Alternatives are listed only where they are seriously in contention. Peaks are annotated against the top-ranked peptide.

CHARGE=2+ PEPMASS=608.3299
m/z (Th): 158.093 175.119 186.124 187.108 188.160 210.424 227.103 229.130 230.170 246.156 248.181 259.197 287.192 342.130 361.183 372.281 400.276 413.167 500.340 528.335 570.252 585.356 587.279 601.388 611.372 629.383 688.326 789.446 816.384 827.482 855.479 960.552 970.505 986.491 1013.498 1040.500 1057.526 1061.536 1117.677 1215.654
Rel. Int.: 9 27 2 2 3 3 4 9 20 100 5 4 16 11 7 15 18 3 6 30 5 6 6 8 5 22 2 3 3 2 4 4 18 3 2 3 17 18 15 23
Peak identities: {"175.119": "y1 +R", "246.156": "y2 +A", "361.183": "y3 +D", "587.279": "y5 +PE", "688.326": "y6 +T", "816.384": "y7 +Q", "287.192": "b1 +(tmt)-G", "400.276": "b2 +I", "528.335": "b3 +Q", "629.383": "b4 +T", "855.479": "b6 +PE", "970.505": "b7 +D", "158.093": "y1-NH3", "229.130": "y2-NH3", "570.252": "y5-NH3", "611.372": "b4-H2O", "259.197": "a1", "372.281": "a2", "500.340": "a3", "601.388": "a4", "827.482": "a6", "1215.654": "precursor", "227.103": "int(PE)", "342.130": "int(PED)", "413.167": "int(PEDA)", "230.170": "cleaved tag"}
ID: (tmt)-GIQTPEDAR (prob. 0.99)
Modified residues: a TMT 6/10/11-plex tag on the N-terminus; Chemical formula: C48[13C]4H87N14[15N]O18; Calculated monoisotopic mass: 1214.6458 Da; Error: -0.5 ppm; Matched intensity: 81%; Backbone bonds with an ion: 7 of 8; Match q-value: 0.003; Precursor neutral mass: 1214.645 Da

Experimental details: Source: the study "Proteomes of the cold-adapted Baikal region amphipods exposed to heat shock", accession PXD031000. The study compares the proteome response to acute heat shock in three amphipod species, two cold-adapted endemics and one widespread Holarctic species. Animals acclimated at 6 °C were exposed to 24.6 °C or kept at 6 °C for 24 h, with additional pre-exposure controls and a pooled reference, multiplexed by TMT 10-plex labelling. Whole animals (pooled for small species); reduction with TCEP, alkylation with IAA, trypsin digestion and TMT 10-plex labelling on SP3 beads; nano-UPLC C18 150-min gradient, chip-based ESI, Q Exactive HCD. Sample conditions: organism: Eulimnogammarus cyaneus; material: whole body; mixed conditions: heat shock (24.6 °C, 24 h), control 6 °C before and after exposition, pooled reference. The digesting enzyme was trypsin. MS instrument: Q Exactive. The software merged each recognised isotope cluster into one peak at charge 1.